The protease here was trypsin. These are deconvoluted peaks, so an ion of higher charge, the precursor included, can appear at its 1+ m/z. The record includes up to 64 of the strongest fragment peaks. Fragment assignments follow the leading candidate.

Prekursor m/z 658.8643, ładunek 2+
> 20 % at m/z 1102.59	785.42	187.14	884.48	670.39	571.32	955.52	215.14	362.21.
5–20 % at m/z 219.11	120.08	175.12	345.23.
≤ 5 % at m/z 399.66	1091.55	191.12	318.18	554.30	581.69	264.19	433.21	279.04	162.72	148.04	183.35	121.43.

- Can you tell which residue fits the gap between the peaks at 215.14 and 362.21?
  Delta = 147.07; match: phenylalanine (F) (residue mass 147.07).

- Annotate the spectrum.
  y1 = 175.12, y3 = 345.23, y5 = 571.32, y6 = 670.39, y7 = 785.42, y8 = 884.48, y9 = 955.52, y10 = 1102.59, b2 = 215.14, b3 = 362.21, y5-NH3 = 554.30, a2 = 187.14, internal FA-CO = 191.12, internal FA = 219.11, internal FAV = 318.18, internal FAVD = 433.21, Imm-F = 120.08

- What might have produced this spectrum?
  TIFAVDVPELGR, confident

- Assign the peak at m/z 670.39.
  m/z 670.39 is due to y6, that is, the last 6 residues (VPELGR), charge 1+.

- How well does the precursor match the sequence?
  Theoretical m/z = 658.8641, thus error = +0.3 ppm.

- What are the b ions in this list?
  b2 and b3.

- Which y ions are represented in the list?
  y1, y3, y5, y6, y7, y8, y9 and y10.